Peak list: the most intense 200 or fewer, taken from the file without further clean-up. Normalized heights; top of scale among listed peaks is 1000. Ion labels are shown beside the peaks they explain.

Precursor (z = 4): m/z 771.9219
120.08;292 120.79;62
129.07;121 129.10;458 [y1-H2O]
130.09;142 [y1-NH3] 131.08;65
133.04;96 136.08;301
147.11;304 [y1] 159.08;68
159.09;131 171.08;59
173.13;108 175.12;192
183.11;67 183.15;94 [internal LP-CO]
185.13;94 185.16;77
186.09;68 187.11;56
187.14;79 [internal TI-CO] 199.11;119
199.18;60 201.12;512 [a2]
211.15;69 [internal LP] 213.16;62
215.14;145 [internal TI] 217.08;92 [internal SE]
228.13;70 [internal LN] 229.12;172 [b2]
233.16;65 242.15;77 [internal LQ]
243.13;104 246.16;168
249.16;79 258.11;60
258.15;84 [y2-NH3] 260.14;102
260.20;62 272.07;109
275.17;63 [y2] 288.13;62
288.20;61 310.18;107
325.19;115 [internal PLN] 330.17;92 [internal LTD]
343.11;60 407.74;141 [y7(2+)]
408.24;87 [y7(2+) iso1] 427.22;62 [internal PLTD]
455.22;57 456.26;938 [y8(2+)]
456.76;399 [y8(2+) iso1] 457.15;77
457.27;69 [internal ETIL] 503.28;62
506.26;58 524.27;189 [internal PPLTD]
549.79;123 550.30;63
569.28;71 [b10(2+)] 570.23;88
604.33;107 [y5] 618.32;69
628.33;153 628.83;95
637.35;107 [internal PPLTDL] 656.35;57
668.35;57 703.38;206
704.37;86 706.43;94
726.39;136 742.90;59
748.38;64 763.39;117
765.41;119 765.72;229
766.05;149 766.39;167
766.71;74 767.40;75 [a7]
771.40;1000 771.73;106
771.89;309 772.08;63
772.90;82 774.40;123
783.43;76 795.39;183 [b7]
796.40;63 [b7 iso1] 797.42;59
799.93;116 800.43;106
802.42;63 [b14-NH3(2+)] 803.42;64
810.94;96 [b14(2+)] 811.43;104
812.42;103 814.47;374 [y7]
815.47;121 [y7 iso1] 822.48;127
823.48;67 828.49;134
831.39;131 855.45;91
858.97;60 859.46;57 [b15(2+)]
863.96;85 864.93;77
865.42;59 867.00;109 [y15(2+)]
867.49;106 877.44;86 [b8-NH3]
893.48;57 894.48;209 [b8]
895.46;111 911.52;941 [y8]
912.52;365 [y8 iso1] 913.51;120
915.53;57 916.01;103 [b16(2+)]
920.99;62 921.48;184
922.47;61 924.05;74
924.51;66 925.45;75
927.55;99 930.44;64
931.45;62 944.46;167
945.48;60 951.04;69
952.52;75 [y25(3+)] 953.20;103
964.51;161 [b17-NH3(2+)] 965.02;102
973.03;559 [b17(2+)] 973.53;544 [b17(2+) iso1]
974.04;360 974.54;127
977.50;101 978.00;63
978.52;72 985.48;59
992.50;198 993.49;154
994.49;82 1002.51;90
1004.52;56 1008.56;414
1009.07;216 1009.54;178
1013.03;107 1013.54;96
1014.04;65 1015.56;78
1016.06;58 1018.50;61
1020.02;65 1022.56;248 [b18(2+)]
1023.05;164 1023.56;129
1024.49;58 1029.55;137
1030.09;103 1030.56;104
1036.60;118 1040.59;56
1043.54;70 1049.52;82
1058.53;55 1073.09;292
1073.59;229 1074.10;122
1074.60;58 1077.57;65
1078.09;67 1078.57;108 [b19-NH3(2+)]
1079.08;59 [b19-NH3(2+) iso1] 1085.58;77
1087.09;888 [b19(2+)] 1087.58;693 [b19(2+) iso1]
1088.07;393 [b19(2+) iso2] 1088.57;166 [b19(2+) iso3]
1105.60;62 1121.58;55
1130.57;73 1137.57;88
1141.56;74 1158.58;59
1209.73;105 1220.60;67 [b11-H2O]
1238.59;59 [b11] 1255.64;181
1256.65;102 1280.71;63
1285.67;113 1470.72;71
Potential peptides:
- DLPRPSEVNETILRPLNVEPPLTDLQK isolated at M+1: 90%
Modified residues: none
Formula: C136H227N37O44
Monoisotopic mass: 3082.6663 Da
Bond coverage: 16 of 26
Source protein: Cell division cycle 5-like protein (CDC5L, Q99459)
Residues: 544-570
Stretches of unproven order: D1-L2, P3-E7, N9-E10, L13-R14, P21-L22, T23-L25

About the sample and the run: Source species: Homo sapiens. Sample details: material: integrin adhesion complexes from keratinocytes; time: 72 h culture; extract: DTBP-crosslinked integrin adhesion complex isolation, in-gel trypsin digestion. Peptides were produced with trypsin as the protease. Spectra were acquired on Q Exactive HF.